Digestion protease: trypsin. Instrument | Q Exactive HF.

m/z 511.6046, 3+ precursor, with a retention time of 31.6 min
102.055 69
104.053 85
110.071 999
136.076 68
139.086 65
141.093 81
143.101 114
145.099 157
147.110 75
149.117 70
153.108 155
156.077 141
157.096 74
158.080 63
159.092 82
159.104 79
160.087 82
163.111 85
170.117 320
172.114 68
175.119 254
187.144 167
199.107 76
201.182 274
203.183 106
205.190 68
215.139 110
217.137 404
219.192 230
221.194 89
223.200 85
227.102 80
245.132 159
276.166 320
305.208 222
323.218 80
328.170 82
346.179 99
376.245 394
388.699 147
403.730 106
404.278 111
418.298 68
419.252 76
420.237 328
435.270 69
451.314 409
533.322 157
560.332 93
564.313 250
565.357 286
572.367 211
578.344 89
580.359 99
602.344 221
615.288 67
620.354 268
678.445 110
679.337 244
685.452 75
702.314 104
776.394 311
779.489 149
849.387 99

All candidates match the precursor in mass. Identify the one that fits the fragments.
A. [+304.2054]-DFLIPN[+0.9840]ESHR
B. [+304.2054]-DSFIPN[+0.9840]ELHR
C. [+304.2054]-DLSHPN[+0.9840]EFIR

C, which is [+304.2054]-DLSHPN[+0.9840]EFIR. A count of matched b and y ions gives 2 for A, 2 for B and 9 for C.

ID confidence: 99%
Matched peaks: 110.07: imm(H) | 420.24: b1 | 776.39: y6 | 620.35: b3 | 175.12: y1 | 564.31: y4 | 679.34: y5 | 602.34: b3-H2O | 533.32: b2 | 388.70: y6(2+) | 435.27: y3 | 102.06: imm(E)